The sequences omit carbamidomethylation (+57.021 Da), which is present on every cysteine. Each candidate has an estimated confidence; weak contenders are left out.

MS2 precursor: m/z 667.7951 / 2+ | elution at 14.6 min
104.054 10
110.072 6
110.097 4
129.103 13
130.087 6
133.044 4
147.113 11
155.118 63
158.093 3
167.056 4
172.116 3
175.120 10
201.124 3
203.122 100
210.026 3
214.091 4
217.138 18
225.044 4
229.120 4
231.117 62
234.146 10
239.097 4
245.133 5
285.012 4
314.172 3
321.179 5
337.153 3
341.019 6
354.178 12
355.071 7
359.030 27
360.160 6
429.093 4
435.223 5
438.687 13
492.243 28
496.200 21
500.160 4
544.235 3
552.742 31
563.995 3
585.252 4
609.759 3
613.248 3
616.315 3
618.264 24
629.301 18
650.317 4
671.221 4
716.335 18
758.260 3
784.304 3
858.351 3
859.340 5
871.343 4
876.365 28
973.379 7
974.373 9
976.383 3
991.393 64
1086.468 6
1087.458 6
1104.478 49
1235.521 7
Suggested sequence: VMIDCSHGNSSK (99%)
Molecular formula: C52H87N17O20S2 | Precursor mass error: +0.1 ppm | Share of listed intensity explained: 75% | Backbone bonds with an ion: 11 of 11 | Protein: Phospho-2-dehydro-3-deoxyheptonate aldolase (FUG_LOCUS145574, A0A2H3FI92) | Taxon: Gibberella zeae | Order not shown by the fragments: none
Fragment ions: 104.05 (imm(M)), 110.07 (imm(H)), 129.10 (y_1-H2O+), 130.09 (y_1-NH3+), 133.04 (imm(C(cam))), 147.11 (y_1+), 201.12 (int. ID-CO), 203.12 (a_2+), 217.14 (int. MI-CO), 229.12 (int. ID), 231.12 (b_2+), 234.15 (y_2+), 245.13 (int. MI), 321.18 (y_3+), 360.16 (int. MID), 435.22 (y_4+), 438.69 (y_8++), 492.24 (y_5+), 496.20 (y_9++), 500.16 (int. DCSH), 552.74 (y_10++), 618.26 (y_11++), 629.30 (y_6+), 716.34 (y_7+), 858.35 (y_8-H2O+), 859.34 (y_8-NH3+), 876.37 (y_8+), 973.38 (y_9-H2O+), 974.37 (y_9-NH3+), 991.39 (y_9+), 1086.47 (y_10-H2O+), 1087.46 (y_10-NH3+), 1104.48 (y_10+), 1235.52 (y_11+)

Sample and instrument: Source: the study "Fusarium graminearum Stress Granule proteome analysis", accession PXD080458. Material from Fusarium graminearum was analysed. The sample: extract: stress granule-enriched fraction. Protein digestion was performed with trypsin. For these measurements the instrument was Q Exactive.